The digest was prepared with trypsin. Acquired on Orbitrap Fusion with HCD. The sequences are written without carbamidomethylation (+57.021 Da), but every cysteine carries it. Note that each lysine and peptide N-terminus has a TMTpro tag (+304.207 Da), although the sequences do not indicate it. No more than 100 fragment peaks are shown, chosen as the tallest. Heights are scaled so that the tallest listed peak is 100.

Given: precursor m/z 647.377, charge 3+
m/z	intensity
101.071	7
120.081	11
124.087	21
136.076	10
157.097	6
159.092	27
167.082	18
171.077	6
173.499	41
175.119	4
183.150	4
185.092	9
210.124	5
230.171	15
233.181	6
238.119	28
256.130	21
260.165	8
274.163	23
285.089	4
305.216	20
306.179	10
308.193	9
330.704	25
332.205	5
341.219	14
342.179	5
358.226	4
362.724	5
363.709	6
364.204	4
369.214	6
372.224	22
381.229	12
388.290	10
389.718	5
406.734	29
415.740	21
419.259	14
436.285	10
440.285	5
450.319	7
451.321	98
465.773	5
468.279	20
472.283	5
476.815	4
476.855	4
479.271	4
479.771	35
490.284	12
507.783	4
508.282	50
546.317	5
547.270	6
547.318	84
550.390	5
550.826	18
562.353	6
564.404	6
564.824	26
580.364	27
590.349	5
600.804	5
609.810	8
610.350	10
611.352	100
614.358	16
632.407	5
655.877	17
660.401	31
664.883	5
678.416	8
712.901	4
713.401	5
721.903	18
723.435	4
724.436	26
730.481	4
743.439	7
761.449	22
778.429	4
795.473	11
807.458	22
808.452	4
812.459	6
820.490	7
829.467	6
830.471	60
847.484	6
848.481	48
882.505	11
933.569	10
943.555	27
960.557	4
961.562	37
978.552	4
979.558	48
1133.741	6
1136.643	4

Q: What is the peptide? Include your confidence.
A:
1. NQLTSLPSAICK (99%)

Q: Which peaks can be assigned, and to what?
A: y2 (611.352), y1 (451.321), b2 (547.318), b5-H2O (830.471), b5 (848.481), y6 (979.558), b6 (961.562), b3 (660.401), int(PSA-H2O) (238.119), b6-H2O (943.555), y3 (724.436), b4 (761.449), int(PSA) (256.130), whole tag (305.216), int(PS-H2O) (167.082), b1 (419.259), y6++ (490.284), y5 (882.505), y4 (795.473), y2++ (306.179), a6 (933.569), int(PS) (185.092), immonium Q (101.071), b4-H2O (743.439), a5 (820.490), int(PS-CO) (157.097), int(LPSA) (369.214), y3++ (362.724), a3 (632.407)

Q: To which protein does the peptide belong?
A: Protein flightless-1 homolog (Flii, Q9JJ28), residues 279 to 290.